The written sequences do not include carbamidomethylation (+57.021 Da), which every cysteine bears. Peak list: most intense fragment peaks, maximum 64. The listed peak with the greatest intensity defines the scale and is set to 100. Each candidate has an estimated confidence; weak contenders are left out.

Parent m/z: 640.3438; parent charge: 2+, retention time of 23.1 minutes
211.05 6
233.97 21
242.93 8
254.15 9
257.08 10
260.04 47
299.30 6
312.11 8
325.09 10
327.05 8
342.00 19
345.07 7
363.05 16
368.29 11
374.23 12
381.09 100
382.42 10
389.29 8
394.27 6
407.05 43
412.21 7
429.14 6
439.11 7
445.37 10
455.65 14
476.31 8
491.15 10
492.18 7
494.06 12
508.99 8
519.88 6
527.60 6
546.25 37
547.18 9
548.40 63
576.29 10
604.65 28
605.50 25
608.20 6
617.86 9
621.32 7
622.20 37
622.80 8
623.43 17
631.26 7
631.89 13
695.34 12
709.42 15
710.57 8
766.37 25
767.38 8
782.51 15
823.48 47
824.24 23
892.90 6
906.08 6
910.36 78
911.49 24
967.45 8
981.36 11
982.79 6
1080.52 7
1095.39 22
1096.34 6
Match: ALGGASGGYTAARK
Match confidence: firm, 99%
PTMs: none
Formula: C54H90N18O18
Monoisotopic mass: 1278.6680 Da
Precursor error: +3.9 ppm
Bonds covered: 10 of 13
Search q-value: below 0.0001
Protein match: 2-amino-3-ketobutyrate coenzyme A ligase (kbl, P0AB78)
Location: 245-258
Measured neutral mass: 1278.673 Da
Stretches of unproven order: A1-L2, A12-K14
Assignments:
| m/z | ion |
|---|---|
| 299.30 | b4 |
| 374.23 | y3 |
| 412.21 | y8++ |
| 429.14 | a6 |
| 439.11 | b6-H2O |
| 445.37 | y4 |
| 455.65 | y9++ |
| 491.15 | y10++ |
| 519.88 | y11++ |
| 546.25 | y5 |
| 547.18 | y5 isotope |
| 548.40 | y12++ |
| 631.26 | parent-H2O++ |
| 709.42 | y6 |
| 710.57 | y6 isotope |
| 766.37 | y7 |
| 767.38 | y7 isotope |
| 823.48 | y8 |
| 910.36 | y9 |
| 911.49 | y9 isotope |
| 981.36 | y10 |
| 1095.39 | y12 |
| 1096.34 | y12 isotope |

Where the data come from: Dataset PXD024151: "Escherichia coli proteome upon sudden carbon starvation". The sample originates from Escherichia coli. Recorded for this sample: material: cells. Peptides were generated by digestion with trypsin. Fragment spectra were generated by CID and measured on LTQ Orbitrap Elite. MS2 resolution: low (0.5 m/z tolerance).